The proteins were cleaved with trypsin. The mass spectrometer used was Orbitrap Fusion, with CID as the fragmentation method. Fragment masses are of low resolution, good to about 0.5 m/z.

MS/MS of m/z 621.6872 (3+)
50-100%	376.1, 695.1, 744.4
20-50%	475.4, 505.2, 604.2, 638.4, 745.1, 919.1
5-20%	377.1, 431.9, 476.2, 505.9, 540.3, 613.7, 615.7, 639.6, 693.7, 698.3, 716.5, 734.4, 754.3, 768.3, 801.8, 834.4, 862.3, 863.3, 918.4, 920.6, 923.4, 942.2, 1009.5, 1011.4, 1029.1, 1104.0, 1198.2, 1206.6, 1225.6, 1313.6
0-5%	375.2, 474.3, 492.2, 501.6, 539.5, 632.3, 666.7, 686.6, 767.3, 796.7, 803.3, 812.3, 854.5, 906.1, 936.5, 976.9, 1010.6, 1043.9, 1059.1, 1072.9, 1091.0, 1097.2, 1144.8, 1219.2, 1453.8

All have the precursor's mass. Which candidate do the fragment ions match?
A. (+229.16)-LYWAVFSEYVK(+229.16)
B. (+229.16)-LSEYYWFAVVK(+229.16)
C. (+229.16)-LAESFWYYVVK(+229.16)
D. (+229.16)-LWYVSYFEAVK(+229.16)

Best fit: A
Matched b and y ions per candidate: 10 for A, 2 for B, 2 for C and 3 for D.

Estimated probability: 99%
Fragment ions:
695.1 → b9++
744.4 → b10++
376.1 → y1+
475.4 → y2+
604.2 → b8-H2O++
505.2 → b6++
638.4 → y3+
862.3 → b5+
863.3 → b5+ iso1
1225.6 → b8+
615.7 → parent-H2O+++
1009.5 → b6+
639.6 → y3+ iso1
431.9 → b5++
377.1 → y1+ iso1
767.3 → y4+
854.5 → y5+
1010.6 → b6+ iso1